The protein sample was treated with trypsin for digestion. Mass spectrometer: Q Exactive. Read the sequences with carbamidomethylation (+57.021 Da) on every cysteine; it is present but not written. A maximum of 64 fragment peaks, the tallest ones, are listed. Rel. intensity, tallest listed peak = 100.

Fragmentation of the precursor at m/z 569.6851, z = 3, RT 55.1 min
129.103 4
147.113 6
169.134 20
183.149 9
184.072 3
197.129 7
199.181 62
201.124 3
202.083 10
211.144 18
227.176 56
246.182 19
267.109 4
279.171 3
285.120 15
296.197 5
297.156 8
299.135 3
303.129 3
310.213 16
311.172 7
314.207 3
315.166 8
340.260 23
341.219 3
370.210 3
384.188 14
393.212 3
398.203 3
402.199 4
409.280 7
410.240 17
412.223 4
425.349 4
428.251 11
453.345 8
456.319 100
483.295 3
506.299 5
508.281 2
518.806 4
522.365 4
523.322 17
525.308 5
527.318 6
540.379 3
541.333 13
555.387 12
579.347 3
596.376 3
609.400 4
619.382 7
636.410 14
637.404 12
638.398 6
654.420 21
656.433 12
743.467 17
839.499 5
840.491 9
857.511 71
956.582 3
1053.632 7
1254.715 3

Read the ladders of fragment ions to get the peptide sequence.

The 3+ precursor ion, m/z 569.6851, has neutral mass 1706.033 Da.

y ladder from the C-terminus, baseline water + proton = 19.018:
y1 147.113: +128.095 = K
y2 246.182: +99.069 = V
y4 456.319: +210.137 = a gap that could be L/I + P
y5 555.387: +99.068 = V
y6 656.433: +101.046 = T
y7 743.467: +87.034 = S
y8 857.511: +114.044 = N
y9 956.582: +99.071 = V
y10 1053.632: +97.050 = P
y12 1254.715: +201.083 = a gap that could be N + S
Subtract the last y ion from the whole peptide (MH+): 452.33 = an unresolved gap

Take a proton (1.007) as the start and read the b series from the N-terminus:
b2 227.176: +226.169 = possibly L/I + L/I
b3 340.260: +113.084 = L/I
b4 453.345: +113.085 = L/I
b5 540.379: +87.034 = S
b6 654.420: +114.041 = N

That gives [gap 226.169]LLSNPVNSTV[gap 210.137]VK; these steps do not settle the rest. Any L could be I.

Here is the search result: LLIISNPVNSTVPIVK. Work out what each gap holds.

LL weighs 226.168, for the gap of 226.169.
PI weighs 210.137, for the gap of 210.137.
Peptide mass: 1706.034 Da (calculated).

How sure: 0.99
Assigned peaks: y1-H2O 129.103; y1 147.113; int. PV-CO 169.134; int. PI-CO 183.149; int. SN-H2O 184.072; int. PV 197.129; a2 199.181; int. IS 201.124; int. SN 202.083; int. PI 211.144; b2 227.176; y2 246.182; int. NST-H2O 285.120; int. IIS-H2O 296.197; int. ISN-H2O 297.156; int. SNP 299.135; int. NST 303.129; int. VPI 310.213; int. NPV 311.172; int. IIS 314.207; int. ISN 315.166; b3 340.260; int. SNPV 398.203; int. VNST 402.199; int. VPIV 409.280; int. ISNP 412.223; a4 425.349; int. IISN 428.251; b4 453.345; y4 456.319; y10-NH3(2+) 518.806; b5-H2O 522.365; y10(2+) 527.318; b5 540.379; y5 555.387; b6-H2O 636.410; b6 654.420; y6 656.433; y7 743.467; y8-H2O 839.499; y8-NH3 840.491; y8 857.511; y9 956.582; y10 1053.632; y12 1254.715